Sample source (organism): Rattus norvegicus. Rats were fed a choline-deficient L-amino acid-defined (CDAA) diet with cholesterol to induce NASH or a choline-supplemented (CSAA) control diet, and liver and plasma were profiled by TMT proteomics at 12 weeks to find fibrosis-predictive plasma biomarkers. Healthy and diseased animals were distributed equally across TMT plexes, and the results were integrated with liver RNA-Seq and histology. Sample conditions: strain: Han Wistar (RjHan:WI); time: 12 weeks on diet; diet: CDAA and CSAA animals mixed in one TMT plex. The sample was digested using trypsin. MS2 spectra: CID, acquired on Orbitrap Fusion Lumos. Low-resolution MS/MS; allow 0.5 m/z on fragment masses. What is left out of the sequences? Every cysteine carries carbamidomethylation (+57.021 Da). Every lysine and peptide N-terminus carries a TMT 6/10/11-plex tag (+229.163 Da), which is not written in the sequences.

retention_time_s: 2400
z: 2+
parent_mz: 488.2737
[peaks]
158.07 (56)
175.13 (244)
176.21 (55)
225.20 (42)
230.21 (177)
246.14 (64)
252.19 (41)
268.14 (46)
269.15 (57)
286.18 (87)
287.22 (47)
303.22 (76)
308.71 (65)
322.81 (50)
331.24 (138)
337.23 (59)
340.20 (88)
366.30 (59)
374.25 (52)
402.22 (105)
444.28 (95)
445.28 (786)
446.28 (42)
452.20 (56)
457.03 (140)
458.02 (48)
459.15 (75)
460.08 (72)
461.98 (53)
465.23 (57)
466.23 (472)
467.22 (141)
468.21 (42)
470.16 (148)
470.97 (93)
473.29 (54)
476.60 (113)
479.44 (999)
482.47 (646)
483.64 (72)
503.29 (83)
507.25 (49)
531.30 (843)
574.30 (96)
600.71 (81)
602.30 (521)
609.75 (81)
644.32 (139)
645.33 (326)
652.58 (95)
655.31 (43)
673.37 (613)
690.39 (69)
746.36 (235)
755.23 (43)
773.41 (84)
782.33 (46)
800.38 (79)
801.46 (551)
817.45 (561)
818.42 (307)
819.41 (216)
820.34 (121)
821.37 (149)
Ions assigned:
y1 +R 175.13
y5 445.28
y6 +E 574.30
y7 +A 645.33
b1 +T 331.24
b2 +A 402.22
b3 +E 531.30
b4 +A 602.30
b5 +A 673.37
b7 +AG 801.46
y1-NH3 158.07
y3-NH3 286.18
b5-H2O 655.31
a3 503.29
a7 773.41
precursor-H2O^2 479.44
y5 13C 446.28
Sequence: TAEAAAGR, probability 0.98
Mods: only the fixed ones | Formula: C37[13C]4H71N12[15N]O14 | Bond coverage: 6 of 7 | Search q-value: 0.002 | From protein: Protein phosphatase 6, regulatory subunit 2 (Ppp6r2, A0A0G2JV49) | Position in protein: 851-858 | Observed mass: 974.533 Da